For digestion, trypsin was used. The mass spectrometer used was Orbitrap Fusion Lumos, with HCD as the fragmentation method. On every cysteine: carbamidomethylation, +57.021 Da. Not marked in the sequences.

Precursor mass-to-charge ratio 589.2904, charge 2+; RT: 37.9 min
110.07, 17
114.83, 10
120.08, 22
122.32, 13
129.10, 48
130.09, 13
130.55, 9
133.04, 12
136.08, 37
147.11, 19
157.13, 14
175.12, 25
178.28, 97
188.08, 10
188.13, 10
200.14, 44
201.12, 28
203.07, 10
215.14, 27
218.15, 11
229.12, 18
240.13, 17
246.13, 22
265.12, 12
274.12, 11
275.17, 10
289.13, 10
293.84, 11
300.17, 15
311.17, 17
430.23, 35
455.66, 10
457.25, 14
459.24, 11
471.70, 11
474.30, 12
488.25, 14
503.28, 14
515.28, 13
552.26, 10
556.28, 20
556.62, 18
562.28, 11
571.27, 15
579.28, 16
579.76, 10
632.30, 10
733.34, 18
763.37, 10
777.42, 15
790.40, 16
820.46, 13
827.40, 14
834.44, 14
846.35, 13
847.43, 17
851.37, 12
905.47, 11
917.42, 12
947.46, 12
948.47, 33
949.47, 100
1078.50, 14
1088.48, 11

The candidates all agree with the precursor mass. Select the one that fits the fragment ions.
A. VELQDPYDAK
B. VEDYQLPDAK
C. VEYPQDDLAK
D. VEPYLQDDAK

Selected: B, VEDYQLPDAK. The b and y ions that match come to 5 for A, 7 for B, 5 for C and 5 for D.

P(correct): 99%
Peak labels:
ion	m/z
y1-H2O	129.10
y1-NH3	130.09
imm(Y)	136.08
y1	147.11
y2-H2O	200.14
a2	201.12
y2	218.15
b2	229.12
y4	430.23
y7	834.44
y8	949.47
y9	1078.50